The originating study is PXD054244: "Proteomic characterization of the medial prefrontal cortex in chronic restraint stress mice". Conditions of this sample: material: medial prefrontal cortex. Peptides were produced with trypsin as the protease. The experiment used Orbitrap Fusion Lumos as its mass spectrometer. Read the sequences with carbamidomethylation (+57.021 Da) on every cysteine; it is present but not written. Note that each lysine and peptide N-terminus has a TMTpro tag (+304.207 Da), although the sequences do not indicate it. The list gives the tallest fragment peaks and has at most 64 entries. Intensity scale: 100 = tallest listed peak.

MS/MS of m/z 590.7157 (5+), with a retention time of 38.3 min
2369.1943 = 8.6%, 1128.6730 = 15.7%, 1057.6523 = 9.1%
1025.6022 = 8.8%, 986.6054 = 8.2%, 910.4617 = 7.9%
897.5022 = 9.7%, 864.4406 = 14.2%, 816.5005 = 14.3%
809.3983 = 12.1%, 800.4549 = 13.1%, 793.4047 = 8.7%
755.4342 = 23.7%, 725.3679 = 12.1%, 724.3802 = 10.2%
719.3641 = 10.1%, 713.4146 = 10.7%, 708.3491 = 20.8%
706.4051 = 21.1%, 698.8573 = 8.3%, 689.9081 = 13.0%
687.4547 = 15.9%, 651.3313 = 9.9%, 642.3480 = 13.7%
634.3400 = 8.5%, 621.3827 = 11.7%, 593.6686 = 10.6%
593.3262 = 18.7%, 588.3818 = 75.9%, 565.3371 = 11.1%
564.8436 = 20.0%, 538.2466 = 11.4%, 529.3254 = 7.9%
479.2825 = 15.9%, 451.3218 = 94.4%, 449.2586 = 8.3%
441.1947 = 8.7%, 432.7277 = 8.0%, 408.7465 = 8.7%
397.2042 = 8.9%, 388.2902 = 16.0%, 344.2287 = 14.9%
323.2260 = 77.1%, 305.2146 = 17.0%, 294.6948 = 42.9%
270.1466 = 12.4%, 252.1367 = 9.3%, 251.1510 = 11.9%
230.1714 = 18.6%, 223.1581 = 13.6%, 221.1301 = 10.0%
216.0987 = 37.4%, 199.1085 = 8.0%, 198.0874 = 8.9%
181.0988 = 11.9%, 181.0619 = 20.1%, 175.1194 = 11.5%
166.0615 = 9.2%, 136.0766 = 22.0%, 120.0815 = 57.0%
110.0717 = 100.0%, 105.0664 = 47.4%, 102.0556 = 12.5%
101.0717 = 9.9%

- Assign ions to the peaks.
  451.3218	y(1) +K
588.3818	y(2) +H
294.6948	y(2)++
687.4547	y(3) +V
344.2287	y(3)++
816.5005	y(4) +E
408.7465	y(4)++
986.6054	y(6) +AV
1057.6523	y(7) +A
529.3254	y(7)++
1128.6730	y(8) +A
564.8436	y(8)++
621.3827	y(9)++ +I
689.9081	y(10)++ +H
755.4342	y(11)++ +M
593.6686	y(14)+++ +PTA
181.0988	int. PT-H2O
198.0874	int. QS-H2O
199.1085	int. PT
216.0987	int. QS
223.1581	int. HI-CO
251.1510	int. HI
252.1367	int. PTA-H2O
270.1466	int. PTA
441.1947	int. TAMH
538.2466	int. PTAMH
651.3313	int. PTAMHI
101.0717	immonium Q
102.0556	immonium E
110.0717	immonium H
120.0815	immonium F
305.2146	cleaved tag

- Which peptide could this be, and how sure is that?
  SQSSNDTFPTAMHIAAAVEVHK
P(correct): 98%
Runners-up: none

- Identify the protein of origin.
  Fumarate hydratase, mitochondrial (Fh, P97807), residues 181 to 202.

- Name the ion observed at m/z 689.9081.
  The ion observed at m/z 689.9081 is y(10)++. It represents the last 10 residues (HIAAAVEVHK), charge 2+.

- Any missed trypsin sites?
  Missed cleavages: none.